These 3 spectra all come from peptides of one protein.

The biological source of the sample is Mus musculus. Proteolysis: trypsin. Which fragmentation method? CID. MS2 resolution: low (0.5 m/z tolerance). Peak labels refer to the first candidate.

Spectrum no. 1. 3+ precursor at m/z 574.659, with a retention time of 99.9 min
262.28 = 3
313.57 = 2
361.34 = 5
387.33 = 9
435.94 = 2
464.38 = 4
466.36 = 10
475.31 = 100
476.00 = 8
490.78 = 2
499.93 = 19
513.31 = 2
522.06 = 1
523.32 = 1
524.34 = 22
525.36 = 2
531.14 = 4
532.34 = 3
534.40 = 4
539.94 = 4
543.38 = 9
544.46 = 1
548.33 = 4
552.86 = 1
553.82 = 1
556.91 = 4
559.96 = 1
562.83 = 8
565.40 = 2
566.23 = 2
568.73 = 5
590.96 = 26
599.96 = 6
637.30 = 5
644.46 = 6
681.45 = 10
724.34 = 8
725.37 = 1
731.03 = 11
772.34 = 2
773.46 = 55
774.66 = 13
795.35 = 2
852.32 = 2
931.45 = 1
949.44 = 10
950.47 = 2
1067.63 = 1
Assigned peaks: 262.28 y2, 361.34 y3, 387.33 b5^2, 464.38 b7^2, 466.36 y9-H2O^2, 475.31 y9^2, 490.78 b8-H2O^2, 499.93 b8^2, 524.34 y4, 525.36 y4 iso1, 534.40 b9-H2O^2, 539.94 y10^2, 543.38 b9^2, 568.73 p-H2O^3, 590.96 b10-H2O^2, 599.96 b10^2, 637.30 y5, 644.46 b4, 681.45 b11^2, 724.34 y6, 725.37 y6 iso1, 731.03 b12^2, 773.46 b5, 949.44 y9, 950.47 y9 iso1
Match: [TMT6plex]-TLSLEPGASLYVSR, confident, 99%

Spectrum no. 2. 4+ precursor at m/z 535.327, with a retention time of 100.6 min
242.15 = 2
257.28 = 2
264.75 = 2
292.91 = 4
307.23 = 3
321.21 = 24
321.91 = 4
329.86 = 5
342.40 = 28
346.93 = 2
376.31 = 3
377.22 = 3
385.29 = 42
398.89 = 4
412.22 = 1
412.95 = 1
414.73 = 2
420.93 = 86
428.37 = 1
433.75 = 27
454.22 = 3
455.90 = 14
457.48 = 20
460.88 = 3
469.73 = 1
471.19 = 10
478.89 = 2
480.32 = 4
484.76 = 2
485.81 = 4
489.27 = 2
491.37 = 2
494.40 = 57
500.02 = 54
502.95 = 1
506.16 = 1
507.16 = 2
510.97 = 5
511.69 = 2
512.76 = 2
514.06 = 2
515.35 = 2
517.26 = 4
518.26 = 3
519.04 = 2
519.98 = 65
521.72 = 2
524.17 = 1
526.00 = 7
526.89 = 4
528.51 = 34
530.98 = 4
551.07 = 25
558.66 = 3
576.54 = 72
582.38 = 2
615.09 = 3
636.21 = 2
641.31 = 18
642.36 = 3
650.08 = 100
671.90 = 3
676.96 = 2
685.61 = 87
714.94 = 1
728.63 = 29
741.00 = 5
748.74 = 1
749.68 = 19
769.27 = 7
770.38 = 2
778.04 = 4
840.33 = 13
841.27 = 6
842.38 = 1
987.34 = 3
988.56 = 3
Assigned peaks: 321.21 b4^2, 342.40 y4^2, 376.31 y1, 385.29 b5^2, 420.93 b6^2, 433.75 y9^3, 454.22 b2-NH3, 455.90 y6^2, 457.48 y10^3, 471.19 b2, 494.40 b7^2, 500.02 y11^3 or a3, 519.98 y7^2, 551.07 b8^2, 576.54 y8^2, 641.31 b4, 642.36 b4 iso1, 650.08 y9^2, 671.90 b10^2, 685.61 y10^2, 728.63 b11^2, 749.68 y11^2, 778.04 b12^2, 840.33 b6, 841.27 b6 iso1, 987.34 b7
Match: [TMT6plex]-QLGLQAFLQNLVAHK[TMT6plex], confident, 99%

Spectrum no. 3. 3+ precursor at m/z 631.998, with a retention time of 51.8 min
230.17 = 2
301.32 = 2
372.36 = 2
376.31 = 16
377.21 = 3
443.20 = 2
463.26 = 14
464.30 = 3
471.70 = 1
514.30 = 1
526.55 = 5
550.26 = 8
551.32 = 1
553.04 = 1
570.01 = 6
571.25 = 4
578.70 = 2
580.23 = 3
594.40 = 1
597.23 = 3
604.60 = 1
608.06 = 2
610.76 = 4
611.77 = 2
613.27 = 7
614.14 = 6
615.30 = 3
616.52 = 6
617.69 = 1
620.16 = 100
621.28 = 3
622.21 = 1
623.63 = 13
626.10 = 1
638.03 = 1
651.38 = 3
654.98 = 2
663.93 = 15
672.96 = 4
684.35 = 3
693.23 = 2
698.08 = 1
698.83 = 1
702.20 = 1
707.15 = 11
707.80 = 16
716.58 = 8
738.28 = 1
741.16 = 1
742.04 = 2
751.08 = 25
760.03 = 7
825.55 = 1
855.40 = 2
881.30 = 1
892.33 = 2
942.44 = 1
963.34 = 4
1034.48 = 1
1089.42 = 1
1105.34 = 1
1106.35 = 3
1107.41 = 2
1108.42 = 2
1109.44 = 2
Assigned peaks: 376.31 y1, 377.21 y1 iso1, 463.26 y2, 464.30 y2 iso1, 550.26 y3, 551.32 y3 iso1, 570.01 b10-H2O^2, 578.70 b10^2, 613.27 b11-H2O^2, 620.16 b4-H2O or y11-H2O^2, 651.38 y4, 663.93 b12-H2O^2, 672.96 b12^2, 707.15 b13-H2O^2, 716.58 b13^2, 751.08 b14-H2O^2, 760.03 b14^2
Match: [TMT6plex]-SSSFGSVSTSSTSSK[TMT6plex], confident, 99%

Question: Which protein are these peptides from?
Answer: Sorting nexin-16 (Snx16, Q8C080).

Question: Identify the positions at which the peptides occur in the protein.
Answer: SSSFGSVSTSSTSSK (27-41), QLGLQAFLQNLVAHK (185-199), TLSLEPGASLYVSR (274-287).

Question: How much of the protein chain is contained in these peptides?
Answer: Coverage: 44 of 344 residues, 13%.